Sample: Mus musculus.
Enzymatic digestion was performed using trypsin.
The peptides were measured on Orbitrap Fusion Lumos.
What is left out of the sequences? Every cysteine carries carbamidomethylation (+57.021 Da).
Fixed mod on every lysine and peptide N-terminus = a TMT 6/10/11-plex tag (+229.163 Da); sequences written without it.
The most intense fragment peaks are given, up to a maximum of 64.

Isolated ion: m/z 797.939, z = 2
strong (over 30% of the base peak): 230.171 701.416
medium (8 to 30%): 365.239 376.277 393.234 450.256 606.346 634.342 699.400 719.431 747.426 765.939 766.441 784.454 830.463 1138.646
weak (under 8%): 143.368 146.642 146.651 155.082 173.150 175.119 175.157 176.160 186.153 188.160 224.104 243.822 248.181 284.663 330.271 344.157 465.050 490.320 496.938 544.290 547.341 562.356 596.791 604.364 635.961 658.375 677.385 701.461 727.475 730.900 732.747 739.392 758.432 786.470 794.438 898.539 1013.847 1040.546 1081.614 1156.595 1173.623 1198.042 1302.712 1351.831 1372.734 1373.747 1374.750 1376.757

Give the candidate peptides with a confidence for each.
YGPSLM[+15.9949]PGGNK (almost certain)

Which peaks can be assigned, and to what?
[(230.171, "intact tag"), (365.239, "a1"), (376.277, "y1"), (393.234, "b1"), (450.256, "b2"), (490.320, "y2"), (547.341, "y3"), (604.364, "y4"), (606.346, "a4"), (634.342, "b4"), (701.416, "y5"), (719.431, "a5"), (747.426, "b5"), (765.939, "precursor-CH4SO 2+"), (766.441, "precursor-CH4SO 2+ isotope"), (784.454, "y6-CH4SO"), (830.463, "b6-CH4SO"), (1138.646, "y10-CH4SO")]

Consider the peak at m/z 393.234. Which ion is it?
The m/z 393.234 peak is b1, meaning the first residue (Y), charge 1+.